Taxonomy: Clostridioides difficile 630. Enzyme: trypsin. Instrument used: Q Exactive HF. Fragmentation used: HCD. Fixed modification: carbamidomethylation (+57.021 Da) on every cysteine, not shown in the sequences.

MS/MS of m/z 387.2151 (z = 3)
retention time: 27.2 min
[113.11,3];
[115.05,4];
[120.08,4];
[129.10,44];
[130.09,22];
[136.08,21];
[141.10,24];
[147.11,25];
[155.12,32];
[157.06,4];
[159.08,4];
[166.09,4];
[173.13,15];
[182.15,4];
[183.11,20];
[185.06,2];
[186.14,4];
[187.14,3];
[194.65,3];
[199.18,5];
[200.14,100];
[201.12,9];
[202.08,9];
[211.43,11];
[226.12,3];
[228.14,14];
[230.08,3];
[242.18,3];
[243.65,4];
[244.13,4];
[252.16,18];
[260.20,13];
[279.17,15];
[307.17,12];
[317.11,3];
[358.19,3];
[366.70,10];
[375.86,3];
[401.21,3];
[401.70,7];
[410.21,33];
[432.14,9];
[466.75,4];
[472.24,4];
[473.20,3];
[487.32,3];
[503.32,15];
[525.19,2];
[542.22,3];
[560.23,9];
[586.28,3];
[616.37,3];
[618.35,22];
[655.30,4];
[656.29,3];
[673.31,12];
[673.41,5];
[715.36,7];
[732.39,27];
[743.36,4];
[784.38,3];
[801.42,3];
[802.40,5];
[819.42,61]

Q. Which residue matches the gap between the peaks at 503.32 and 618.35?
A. The gap equals 115.03 and corresponds to aspartate (D), which has a residue mass of 115.03.

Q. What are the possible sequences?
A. NIISNDDKIK - 0.99

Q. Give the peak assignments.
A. y1-H2O (129.10); y1-NH3 (130.09); y1 (147.11); internal IS-CO (173.13); internal IS-H2O (183.11); y3-NH3²⁺ (186.14); y3²⁺ (194.65); a2 (200.14); internal IS (201.12); internal SN (202.08); b2 (228.14); internal ND (230.08); y4-NH3²⁺ (243.65); internal DK (244.13); y4²⁺ (252.16); y2 (260.20); internal SND (317.11); y6-NH3²⁺ (358.19); y6²⁺ (366.70); y7-H2O²⁺ (401.21); y7-NH3²⁺ (401.70); y7²⁺ (410.21); internal SNDD (432.14); y8²⁺ (466.75); internal DDKI (472.24); internal NDDK (473.20); y4 (503.32); y5 (618.35); y6-NH3 (715.36); y6 (732.39); y7-H2O (801.42); y7-NH3 (802.40); y7 (819.42)

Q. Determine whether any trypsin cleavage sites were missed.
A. missed=1; after K8.